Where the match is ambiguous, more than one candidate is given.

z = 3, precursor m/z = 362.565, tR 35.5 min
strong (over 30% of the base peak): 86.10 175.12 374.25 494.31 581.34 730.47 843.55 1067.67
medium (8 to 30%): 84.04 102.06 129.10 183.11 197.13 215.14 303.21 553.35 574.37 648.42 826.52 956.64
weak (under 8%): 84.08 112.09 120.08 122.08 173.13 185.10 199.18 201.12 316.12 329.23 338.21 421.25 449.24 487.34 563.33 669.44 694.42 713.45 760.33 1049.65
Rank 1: ELLRSIAKR
Assignment confidence: 99%
Alternatives: none in contention
Modified residues: none
Chemical formula: C47H88N16O13
Theoretical neutral mass: 1084.6717 Da
Bond coverage: 8 of 8
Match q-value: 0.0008
Observed mass: 1084.673 Da
Peak annotations: imm L/I = 86.10, y_7 = 843.55, y_3 = 374.25, y_6 = 730.47, b_4-18 = 494.31, y_1 = 175.12, b_5-18 = 581.34, y_8 = 956.64, a_2 = 215.14, y_2 = 303.21, y_7-17 = 826.52, SI-18 internal = 183.11, a_1 = 102.06, y_5 = 574.37, imm R-17 = 112.09, SI internal = 201.12, SI-28 internal = 173.13, b_6-18 = 694.42, y_6-17 = 713.45, b_3-18 = 338.21, imm K-17 = 84.08, y_4 = 487.34

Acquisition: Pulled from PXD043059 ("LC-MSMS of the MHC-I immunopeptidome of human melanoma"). Source species: Homo sapiens. Sample details: extract: MHC class I immunoprecipitated peptides. The spectra come from peptides that were not subjected to protease digestion. The spectra were recorded on orbitrap.